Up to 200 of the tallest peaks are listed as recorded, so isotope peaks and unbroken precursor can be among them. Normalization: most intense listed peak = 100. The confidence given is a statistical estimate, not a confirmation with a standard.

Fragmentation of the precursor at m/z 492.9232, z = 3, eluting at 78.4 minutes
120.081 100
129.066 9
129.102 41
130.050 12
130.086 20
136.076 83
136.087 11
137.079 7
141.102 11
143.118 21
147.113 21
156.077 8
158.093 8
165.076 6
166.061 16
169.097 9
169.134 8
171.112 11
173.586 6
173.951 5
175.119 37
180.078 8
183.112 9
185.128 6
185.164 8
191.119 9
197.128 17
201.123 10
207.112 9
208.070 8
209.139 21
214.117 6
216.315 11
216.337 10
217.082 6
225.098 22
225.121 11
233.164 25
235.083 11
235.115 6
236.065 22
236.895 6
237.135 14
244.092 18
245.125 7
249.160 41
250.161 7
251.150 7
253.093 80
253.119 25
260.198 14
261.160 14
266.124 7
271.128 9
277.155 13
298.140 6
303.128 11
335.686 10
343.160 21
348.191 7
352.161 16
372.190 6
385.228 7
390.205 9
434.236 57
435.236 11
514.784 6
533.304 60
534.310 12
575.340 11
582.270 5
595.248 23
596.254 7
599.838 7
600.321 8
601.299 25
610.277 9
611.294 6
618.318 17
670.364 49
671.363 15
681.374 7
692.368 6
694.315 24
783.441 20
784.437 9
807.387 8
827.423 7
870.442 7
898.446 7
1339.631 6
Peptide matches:
#1 DHVNEVIHVTASR (confidence 99%)
Mods: none
Molecular formula: C62H101N21O21
Mass error: -0.2 ppm
Share of listed intensity explained: 34%
Cleavages seen: 9 of 12
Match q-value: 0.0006
Neutral mass: 1475.748 Da
Ions assigned: y1 = 175.119, y4 = 434.236, y5 = 533.304, y6 = 670.364, y6^2 = 335.686, y7 = 783.441, y12^2 = 681.374, b2 = 253.093, b3 = 352.161, b5 = 595.248, b6 = 694.315, y1-NH3 = 158.093, y2-NH3 = 245.125, b2-H2O = 235.083, a2 = 225.098, internal VNE = 343.160, y4 13C = 435.236, y5 13C = 534.310, b5 13C = 596.254, y6 13C = 671.363, y7 13C = 784.437

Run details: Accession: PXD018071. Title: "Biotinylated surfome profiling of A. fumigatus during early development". Organism(s): Aspergillus fumigatus CEA10. Sample conditions: strain: CEA10; extract: SDS buffer extract. The protease used was trypsin. Instrument: Q Exactive HF.